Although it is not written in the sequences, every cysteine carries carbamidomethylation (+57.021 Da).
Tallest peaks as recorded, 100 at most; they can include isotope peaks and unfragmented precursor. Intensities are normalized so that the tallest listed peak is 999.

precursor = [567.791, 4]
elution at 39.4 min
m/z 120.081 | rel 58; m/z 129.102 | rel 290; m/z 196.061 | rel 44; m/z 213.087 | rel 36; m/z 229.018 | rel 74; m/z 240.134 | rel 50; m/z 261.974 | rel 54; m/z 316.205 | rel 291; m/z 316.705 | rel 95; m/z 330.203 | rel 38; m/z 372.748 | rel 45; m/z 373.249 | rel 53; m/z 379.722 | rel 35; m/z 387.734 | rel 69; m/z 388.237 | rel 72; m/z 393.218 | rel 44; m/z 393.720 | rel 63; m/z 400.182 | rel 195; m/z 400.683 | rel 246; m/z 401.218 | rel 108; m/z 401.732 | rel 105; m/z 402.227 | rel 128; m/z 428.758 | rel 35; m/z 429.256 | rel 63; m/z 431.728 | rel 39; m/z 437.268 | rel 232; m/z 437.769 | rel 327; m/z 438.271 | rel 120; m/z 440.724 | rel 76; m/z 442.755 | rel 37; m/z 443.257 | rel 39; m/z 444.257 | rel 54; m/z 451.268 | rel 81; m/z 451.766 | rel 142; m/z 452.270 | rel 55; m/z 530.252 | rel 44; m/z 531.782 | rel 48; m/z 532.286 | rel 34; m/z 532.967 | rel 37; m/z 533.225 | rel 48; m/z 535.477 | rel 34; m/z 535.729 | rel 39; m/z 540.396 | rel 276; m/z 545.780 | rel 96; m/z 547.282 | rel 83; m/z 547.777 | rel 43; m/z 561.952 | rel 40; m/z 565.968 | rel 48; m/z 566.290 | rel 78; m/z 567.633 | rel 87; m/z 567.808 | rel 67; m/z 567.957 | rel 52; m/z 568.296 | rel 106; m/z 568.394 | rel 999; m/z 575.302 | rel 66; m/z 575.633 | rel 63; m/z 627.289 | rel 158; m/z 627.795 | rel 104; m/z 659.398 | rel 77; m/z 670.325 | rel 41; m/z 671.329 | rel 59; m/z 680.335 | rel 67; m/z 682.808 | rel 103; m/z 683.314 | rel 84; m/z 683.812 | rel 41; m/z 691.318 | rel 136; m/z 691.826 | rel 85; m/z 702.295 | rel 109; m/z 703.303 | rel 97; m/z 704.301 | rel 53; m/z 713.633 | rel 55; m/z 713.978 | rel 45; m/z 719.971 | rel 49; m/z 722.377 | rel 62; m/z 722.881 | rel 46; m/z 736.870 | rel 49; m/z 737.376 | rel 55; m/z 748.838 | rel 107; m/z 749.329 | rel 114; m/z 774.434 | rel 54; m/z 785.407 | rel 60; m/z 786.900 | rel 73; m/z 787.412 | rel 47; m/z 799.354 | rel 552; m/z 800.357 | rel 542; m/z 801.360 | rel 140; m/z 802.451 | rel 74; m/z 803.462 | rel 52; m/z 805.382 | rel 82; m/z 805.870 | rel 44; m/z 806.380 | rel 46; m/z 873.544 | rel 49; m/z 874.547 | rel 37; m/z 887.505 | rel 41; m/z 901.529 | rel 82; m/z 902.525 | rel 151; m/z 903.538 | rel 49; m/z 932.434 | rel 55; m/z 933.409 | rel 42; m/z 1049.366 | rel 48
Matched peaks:
440.724 y7^2+
547.282 y9^2+
627.289 y10^2+
691.318 y11^2+
748.838 y12^2+
805.382 y13^2+
659.398 b5
330.203 b5^2+
887.505 b7
444.257 b7^2+
682.808 y11-17^2+
120.081 immonium F
627.795 y10^2+ isotope
683.314 y11-17^2+ isotope
683.812 y11-17^2+ 2nd isotope
691.826 y11^2+ isotope
Match: KRNFILDQCNVYNSGQRR (confidence 0.90)
Mods: only the fixed ones; Monoisotopic mass: 2267.1342 Da; Bonds covered: 6 of 17; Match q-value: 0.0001; Species: Homo sapiens; Observed mass: 2267.135 Da

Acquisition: Taxon: Homo sapiens. Sample details: material: frontal cortex; clinical group: Alzheimer's disease. Proteolysis was carried out with Lys-N. The fragmentation method was HCD, and the measurements were made on Orbitrap Eclipse.